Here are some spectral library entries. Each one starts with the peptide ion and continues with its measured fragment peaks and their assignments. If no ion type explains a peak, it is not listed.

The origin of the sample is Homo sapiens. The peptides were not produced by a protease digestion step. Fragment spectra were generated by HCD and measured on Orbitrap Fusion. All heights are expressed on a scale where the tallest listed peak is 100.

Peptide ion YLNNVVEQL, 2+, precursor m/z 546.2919
84.045(45) E-H2O immonium
86.097(100) L/I immonium
87.056(8) N immonium
101.072(28) Q immonium
102.056(26) E immonium
132.103(55) y1
136.077(45) Y immonium
200.141(5) internal LN-CO
201.099(5) internal NN-CO
201.126(9) internal VE-CO
214.121(6) internal NV
228.137(12) internal LN
229.096(26) internal NN
229.121(17) internal VE
240.101(25) internal EQ-H2O
242.152(40) y2-H2O
243.136(39) y2-NH3
249.162(21) a2
258.111(17) internal EQ
260.163(39) y2
277.158(14) b2
328.165(23) internal NNV
342.181(6) internal LNN
357.181(13) internal VEQ
371.197(11) y3-H2O
372.181(19) y3-NH3
389.208(32) y3
391.202(9) b3
427.233(4) internal NNVV
441.251(6) internal LNNV
471.250(11) y4-NH3
488.218(7) b4-NH3
488.277(34) y4
505.246(21) b4
537.291(7) p-H2O++
537.784(14) p-NH3++
576.321(15) a5
587.289(23) b5-NH3
604.316(83) b5
686.359(28) b6-NH3
703.385(61) b6
815.407(14) b7-NH3
832.430(27) b7
943.462(9) b8-NH3
960.490(37) b8
Match probability: 0.99

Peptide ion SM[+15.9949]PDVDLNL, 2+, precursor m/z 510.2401
86.096(100) L/I immonium
87.055(16) N immonium
88.039(5) D immonium
132.102(20) y1
185.092(6) internal PD-CO
187.108(6) internal DV-CO
213.087(26) internal PD
215.103(3) internal DV
217.064(2) b2-H2O
228.134(7) y2-H2O
229.118(15) y2-NH3
235.075(18) b2
246.145(18) y2
312.156(15) internal PDV
330.129(2) internal DVD
342.202(3) y3-NH3
343.161(3) internal DLN
359.229(2) y3
427.183(61) internal PDVD
447.155(3) b4
457.229(4) y4-NH3
474.256(3) y4
501.235(3) p-H2O++
501.727(11) p-NH3++
528.213(2) b5-H2O
540.267(6) internal PDVDL
546.223(18) b5
597.251(2) b6-CH4SO
643.239(3) b6-H2O
654.309(4) internal PDVDLN
661.250(34) b6
746.336(2) a7
756.322(6) b7-H2O
768.379(4) y7-NH3
774.333(20) b7
785.403(14) y7
870.366(2) b8-H2O
871.352(3) b8-NH3
888.375(17) b8
Match probability: 0.99

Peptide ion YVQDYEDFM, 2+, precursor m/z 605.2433
88.039(1) D immonium
101.071(8) Q immonium
102.055(5) E immonium
104.053(23) M immonium
120.081(100) F immonium
136.076(50) Y immonium
150.058(86) y1
216.098(1) internal QD-CO
227.066(7) internal ED-H2O
228.135(3) internal VQ
235.108(12) internal DF-CO
235.144(27) a2
244.093(15) internal QD
245.077(4) internal ED
251.103(7) internal DY-CO
263.103(8) internal DF
263.139(12) b2
265.119(2) internal YE-CO
279.098(5) internal DY
293.113(6) internal YE
297.127(27) y2
343.161(5) internal VQD
374.135(2) internal EDF-H2O
390.130(6) internal DYE-H2O
391.198(12) b3
392.146(2) internal EDF
394.143(4) y3-H2O
407.157(6) internal QDY
408.141(7) internal DYE
412.155(10) y3
506.225(14) b4
523.184(4) y4-H2O
536.199(4) internal QDYE
541.197(11) y4
555.209(2) internal YEDF
596.239(3) p-H2O++
641.294(6) a5
669.288(17) b5
686.248(2) y5-H2O
704.261(2) y5
770.337(2) a6
798.331(18) b6
801.276(2) y6-H2O
819.285(2) y6
895.349(4) b7-H2O
913.357(54) b7
947.345(3) y7
1032.428(4) a8
1042.416(6) b8-H2O
1060.426(59) b8
Match probability: 0.99

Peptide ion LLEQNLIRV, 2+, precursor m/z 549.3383
84.045(4) E-H2O immonium
86.097(100) L/I immonium
102.056(3) E immonium
118.087(10) y1
199.182(15) a2
227.177(7) b2
274.190(6) y2
387.275(3) y3
484.285(2) b4
490.803(4) b8++
500.360(2) y4
614.404(6) y5
725.437(2) y6-NH3
742.463(7) y6
853.497(1) y7-H2O
854.482(5) y7-NH3
871.508(19) y7
967.564(2) y8-NH3
984.594(4) y8
Match probability: 0.99

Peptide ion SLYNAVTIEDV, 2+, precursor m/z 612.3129
86.096(73) L/I immonium
102.055(10) E immonium
118.086(44) y1
136.076(51) Y immonium
173.128(40) a2
201.123(26) b2
233.113(54) y2
344.146(10) y3-H2O
344.182(13) internal TIE
349.151(16) internal YNA
358.161(13) internal IED
362.157(28) y3
459.209(16) internal TIED
475.241(14) y4
531.258(20) b5-H2O
532.243(14) b5-NH3
549.268(30) b5
558.282(9) y5-H2O
576.289(100) y5
620.339(12) a6
630.327(16) b6-H2O
631.312(19) b6-NH3
648.337(80) b6
675.356(11) y6
749.385(16) b7
844.457(15) b8-H2O
973.499(10) b9-H2O
991.515(16) b9
1106.536(25) b10
Match probability: 0.99

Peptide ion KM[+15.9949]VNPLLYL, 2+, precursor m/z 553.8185
84.081(8) K-NH3 immonium
86.097(52) L/I immonium
87.056(1) N immonium
104.053(2) M immonium
132.103(14) y1
136.077(100) Y immonium
183.150(3) internal PL-CO
199.182(4) internal LL-CO
211.146(5) internal PL
212.104(2) internal NP
212.141(1) b2-CH4SO
227.177(2) internal LL
247.112(1) internal M[+15.9949]V
277.157(5) y2-H2O
293.657(5) b5++
295.168(50) y2
311.209(1) b3-CH4SO
324.231(3) internal PLL
325.189(1) internal NPL
350.199(5) b6++
361.157(2) internal M[+15.9949]VN
375.209(2) b3
406.742(15) b7++
408.254(3) y3
424.260(1) internal VNPL
425.255(2) b4-CH4SO
438.273(1) internal NPLL
472.226(8) b4-NH3
479.761(2) b8-NH3++
488.275(31) b8++
489.253(25) b4
586.307(4) b5
618.390(3) y5
635.393(4) b6-CH4SO
671.394(1) a6
682.364(1) b6-NH3
699.392(24) b6
748.478(14) b7-CH4SO
784.484(3) a7
795.451(2) b7-NH3
812.477(87) b7
911.547(1) b8-CH4SO
975.541(11) b8
Match probability: 0.99